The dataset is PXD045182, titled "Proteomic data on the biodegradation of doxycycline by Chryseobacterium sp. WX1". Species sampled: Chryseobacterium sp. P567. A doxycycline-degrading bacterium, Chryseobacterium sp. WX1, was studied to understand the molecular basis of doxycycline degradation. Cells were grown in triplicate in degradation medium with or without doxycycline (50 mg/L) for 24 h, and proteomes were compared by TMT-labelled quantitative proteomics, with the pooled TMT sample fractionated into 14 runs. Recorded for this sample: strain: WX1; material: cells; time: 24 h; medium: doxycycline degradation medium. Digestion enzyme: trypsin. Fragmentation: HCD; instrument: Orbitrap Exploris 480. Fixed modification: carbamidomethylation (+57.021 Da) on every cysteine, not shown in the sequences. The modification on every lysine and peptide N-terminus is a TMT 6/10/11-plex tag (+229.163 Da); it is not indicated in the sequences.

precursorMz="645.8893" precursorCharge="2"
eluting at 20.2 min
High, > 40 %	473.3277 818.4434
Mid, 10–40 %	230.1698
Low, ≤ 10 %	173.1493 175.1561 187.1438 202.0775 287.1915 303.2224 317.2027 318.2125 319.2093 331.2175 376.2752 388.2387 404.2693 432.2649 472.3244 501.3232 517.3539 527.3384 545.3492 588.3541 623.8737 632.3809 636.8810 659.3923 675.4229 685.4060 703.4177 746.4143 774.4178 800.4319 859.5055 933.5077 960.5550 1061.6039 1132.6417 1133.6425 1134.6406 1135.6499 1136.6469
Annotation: y_2 = 473.3277 | b_6 = 818.4434 | tag ion = 230.1698 | b_1 = 331.2175 | b_3 = 545.3492 | b_2 = 432.2649 | b_4 = 632.3809 | y_1 = 376.2752 | b_5 = 703.4177 | prec-H2O^2 = 636.8810 | a_1 = 303.2224 | y_7 = 960.5550 | y_3 = 588.3541 | a_3 = 517.3539 | b_6-H2O = 800.4319 | y_6 = 859.5055 | y_4 = 659.3923 | a_5 = 675.4229 | a_2 = 404.2693 | b_5-H2O = 685.4060 | b_3-H2O = 527.3384
Best match: TTLSADPK
Estimated confidence: firm
Runners-up: none
Theoretical neutral mass: 1289.7597 Da; Precursor error: +3.4 ppm; Explained intensity: 81%; Bonds covered: 7 of 7; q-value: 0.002; Measured neutral mass: 1289.764 Da; Order not fixed by the main ion series: none